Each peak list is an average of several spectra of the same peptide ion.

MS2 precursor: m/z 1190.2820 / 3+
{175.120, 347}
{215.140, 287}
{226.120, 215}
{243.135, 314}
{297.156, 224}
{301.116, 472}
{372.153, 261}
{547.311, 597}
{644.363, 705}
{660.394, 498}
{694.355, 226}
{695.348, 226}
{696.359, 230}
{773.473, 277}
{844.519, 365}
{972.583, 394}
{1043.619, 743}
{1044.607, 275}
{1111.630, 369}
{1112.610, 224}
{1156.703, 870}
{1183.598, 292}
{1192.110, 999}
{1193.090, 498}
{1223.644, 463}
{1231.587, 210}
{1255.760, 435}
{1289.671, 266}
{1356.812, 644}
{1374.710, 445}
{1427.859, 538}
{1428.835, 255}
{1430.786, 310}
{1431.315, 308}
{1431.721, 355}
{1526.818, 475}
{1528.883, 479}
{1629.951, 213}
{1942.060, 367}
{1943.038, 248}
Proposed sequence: E(-18.01)LQN(+0.98)NILGLM(+15.99)PQAILSSEHGSLNPQQLPETAVK
How sure: 0.25
Lower-ranked matches: E(-18.01)LQNN(+0.98)ILGLM(+15.99)PQAILSSEHGSLNPQQLPETAVK - 0.15; E(-18.01)LQNNILGLM(+15.99)PQAILSSEHGSLN(+0.98)PQQLPETAVK - 0.15
Peak assignments for the leading candidate: y6+ at 644.363, y5+ at 547.311, y12-H2O++ at 660.394, b6+ at 695.348

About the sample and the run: The sample originates from Escherichia coli. Fragment ions were generated by HCD.